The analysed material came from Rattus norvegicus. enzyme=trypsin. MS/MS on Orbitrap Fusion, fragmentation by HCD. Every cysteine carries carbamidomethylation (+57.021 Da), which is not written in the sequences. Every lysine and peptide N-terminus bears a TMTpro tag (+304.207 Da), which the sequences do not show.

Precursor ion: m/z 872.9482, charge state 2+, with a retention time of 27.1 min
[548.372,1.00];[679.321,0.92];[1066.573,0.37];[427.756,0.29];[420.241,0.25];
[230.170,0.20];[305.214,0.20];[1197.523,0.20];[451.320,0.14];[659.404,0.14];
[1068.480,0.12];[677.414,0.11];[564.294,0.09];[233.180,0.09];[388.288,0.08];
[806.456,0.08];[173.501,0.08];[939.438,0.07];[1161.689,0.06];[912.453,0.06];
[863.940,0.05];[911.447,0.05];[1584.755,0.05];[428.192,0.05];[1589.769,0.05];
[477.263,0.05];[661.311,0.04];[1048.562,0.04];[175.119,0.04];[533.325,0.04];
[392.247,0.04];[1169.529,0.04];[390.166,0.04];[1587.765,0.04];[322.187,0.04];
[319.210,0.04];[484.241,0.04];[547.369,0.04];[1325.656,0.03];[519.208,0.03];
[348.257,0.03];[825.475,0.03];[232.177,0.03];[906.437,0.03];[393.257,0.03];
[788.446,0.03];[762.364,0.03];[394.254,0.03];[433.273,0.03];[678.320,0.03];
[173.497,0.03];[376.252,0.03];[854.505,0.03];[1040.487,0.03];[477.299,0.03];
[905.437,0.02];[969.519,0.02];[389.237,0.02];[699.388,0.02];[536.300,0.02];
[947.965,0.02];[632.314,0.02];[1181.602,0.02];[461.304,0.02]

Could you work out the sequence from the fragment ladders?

Precursor: m/z 872.9482; charge: 2+; neutral mass: 1743.882 Da.

We read the y series from the C-terminus, starting from water plus a proton (19.018):
y1 451.320: +432.302 = K(+304.21)
y2 548.372: +97.052 = P
y3 677.414: +129.042 = E
y4 806.456: +129.042 = E
y5 969.519: +163.063 = Y
y6 1066.573: +97.054 = P
y7 1181.602: +115.029 = D
y9 1325.656: +144.054 = a mass that would fit G + S
Interval from the last y ion to the full peptide (MH+): 419.23 = D with the terminal +304.21

The b ladder begins at 1.007 (a proton) and is read from the N-terminus:
b1 420.241: +419.234 = D with the terminal +304.21
b2 477.263: +57.022 = G
b3 564.294: +87.031 = S
b4 679.321: +115.027 = D
b6 939.438: +260.117 = a mass that would fit L/I + M(+15.99), or P + Y
b7 1068.480: +129.042 = E
b8 1197.523: +129.043 = E
From the last b ion up to MH+ less water: 529.36 = a mass that would fit K(+304.21) + P

Peptide: DGSDPYEEPK | calculated mass: 1743.881 Da.

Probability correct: 0.99
Peak assignments: 451.320 [y1 +K], 548.372 [y2 +P], 677.414 [y3 +E], 806.456 [y4 +E], 969.519 [y5 +Y], 1066.573 [y6 +P], 1181.602 [y7 +D], 1325.656 [y9 +GS], 420.241 [b1 +D], 477.263 [b2 +G], 564.294 [b3 +S], 679.321 [b4 +D], 939.438 [b6 +PY], 1068.480 [b7 +E], 1197.523 [b8 +E], 659.404 [y3-H2O], 788.446 [y4-H2O], 1048.562 [y6-H2O], 661.311 [b4-H2O], 392.247 [a1], 536.300 [a3], 911.447 [a6], 1040.487 [a7], 1169.529 [a8], 863.940 [parent-H2O^2+], 390.166 [int. PYE], 519.208 [int. PYEE], 305.214 [whole tag], 912.453 [a6 isotope]